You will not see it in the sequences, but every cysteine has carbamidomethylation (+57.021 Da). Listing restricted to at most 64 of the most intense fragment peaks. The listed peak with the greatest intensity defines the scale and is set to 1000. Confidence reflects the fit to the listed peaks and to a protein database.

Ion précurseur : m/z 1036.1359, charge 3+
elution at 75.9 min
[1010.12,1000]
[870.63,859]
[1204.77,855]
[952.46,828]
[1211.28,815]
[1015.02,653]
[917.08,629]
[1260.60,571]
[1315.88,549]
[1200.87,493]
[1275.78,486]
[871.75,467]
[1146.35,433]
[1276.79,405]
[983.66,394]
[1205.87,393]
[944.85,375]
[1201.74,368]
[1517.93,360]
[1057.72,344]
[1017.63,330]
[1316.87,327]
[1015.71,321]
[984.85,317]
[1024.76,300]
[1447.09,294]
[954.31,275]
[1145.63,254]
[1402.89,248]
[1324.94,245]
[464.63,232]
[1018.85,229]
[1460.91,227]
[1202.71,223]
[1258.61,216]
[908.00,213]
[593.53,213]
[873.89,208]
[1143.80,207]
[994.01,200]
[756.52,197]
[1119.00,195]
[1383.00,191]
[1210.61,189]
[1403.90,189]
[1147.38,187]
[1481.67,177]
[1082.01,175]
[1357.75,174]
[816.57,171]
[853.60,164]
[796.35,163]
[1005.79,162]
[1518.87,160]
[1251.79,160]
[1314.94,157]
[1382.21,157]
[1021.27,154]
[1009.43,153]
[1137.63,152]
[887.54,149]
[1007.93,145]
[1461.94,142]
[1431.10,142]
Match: LTEDEVEKLM[Oxidation]AGQEDSN[Deamidated]GCINYEAFVK [fairly confident, 85%]; alternatively something else [doubtful, 15%]
Molecular formula: C131H204N32O51S2
Calculated monoisotopic mass: 3105.3795 Da
Precursor error: +2.1 ppm
Backbone bonds with an ion: 20 of 26
From protein: Myosin light chain 3 (Myl3, P09542)
Neutral mass: 3105.386 Da
Matched peaks: 593.53 [y5]; 756.52 [y6]; 816.57 [b7]; 870.63 [y7]; 871.75 [y7 13C]; 954.31 [b17++]; 983.66 [y8]; 1057.72 [b9]; 1082.01 [y19++]; 1143.80 [y9]; 1146.35 [y20++]; 1200.87 [y10]; 1201.74 [y10 13C]; 1204.77 [b10]; 1205.87 [b10 13C]; 1210.61 [y21++]; 1275.78 [b11]; 1276.79 [b11 13C]; 1315.88 [y11]; 1316.87 [y11 13C]; 1324.94 [y23++]; 1357.75 [b24++]; 1382.21 [y24++]; 1402.89 [y12]; 1403.90 [y12 13C]; 1447.09 [y25++]; 1460.91 [b13]; 1461.94 [b13 13C]; 1517.93 [y13]; 1518.87 [y13 13C]

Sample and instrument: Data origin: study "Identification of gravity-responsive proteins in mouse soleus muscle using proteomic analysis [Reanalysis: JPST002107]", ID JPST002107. The sample material stems from Mus musculus. Proteolytic enzyme: trypsin. Instrument: LTQ Orbitrap Elite, CID. Fragment masses are of low resolution, good to about 0.5 m/z.